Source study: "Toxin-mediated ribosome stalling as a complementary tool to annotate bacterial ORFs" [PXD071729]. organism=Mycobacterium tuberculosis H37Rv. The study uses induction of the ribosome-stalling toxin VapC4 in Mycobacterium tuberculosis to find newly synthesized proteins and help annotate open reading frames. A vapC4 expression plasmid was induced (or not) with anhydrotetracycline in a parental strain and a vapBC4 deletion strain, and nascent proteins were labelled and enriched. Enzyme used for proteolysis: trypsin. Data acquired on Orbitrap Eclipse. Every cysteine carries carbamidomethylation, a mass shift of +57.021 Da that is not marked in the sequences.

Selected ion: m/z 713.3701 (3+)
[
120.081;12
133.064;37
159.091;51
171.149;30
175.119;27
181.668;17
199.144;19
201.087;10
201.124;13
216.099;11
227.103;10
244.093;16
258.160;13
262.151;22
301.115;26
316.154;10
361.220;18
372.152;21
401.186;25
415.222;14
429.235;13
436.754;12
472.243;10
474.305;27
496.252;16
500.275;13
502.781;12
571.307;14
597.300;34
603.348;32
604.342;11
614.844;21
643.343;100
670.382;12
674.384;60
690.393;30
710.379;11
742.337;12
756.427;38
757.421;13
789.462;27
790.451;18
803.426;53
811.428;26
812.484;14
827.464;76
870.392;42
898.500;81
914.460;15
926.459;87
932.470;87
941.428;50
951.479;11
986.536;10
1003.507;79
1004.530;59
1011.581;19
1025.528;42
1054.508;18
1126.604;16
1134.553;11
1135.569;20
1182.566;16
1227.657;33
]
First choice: LPHTAAVVTNMAEEAELVSR
Probability correct: 99%
Modifications: none; Calculated mass: 2137.0838 Da; Mass error: +2.2 ppm; Backbone bonds with an ion: 12 of 19; Protein: ESX-1 secretion system protein EccCa1 (eccCa1, P9WNB3); Order not shown by the fragments: L1-V7, T9-N10
Assignments: [(175.119, "y1"), (262.151, "y2"), (361.220, "y3"), (474.305, "y4"), (603.348, "y5"), (674.384, "y6"), (803.426, "y7"), (932.470, "y8"), (1003.507, "y9"), (1134.553, "y10"), (690.393, "b7"), (789.462, "b8"), (502.781, "b10^2"), (914.460, "y8-18"), (436.754, "b9-18^2"), (986.536, "b10-18"), (429.235, "internal ELVS")]
Likely co-fragmented peptide: VVTDLAAIPEELR [z=2] - b2 199.144, b4 415.222, y5 643.343, b7 670.382, y6 756.427, y7 827.464, y8 898.500, y9 1011.581, y11 1227.657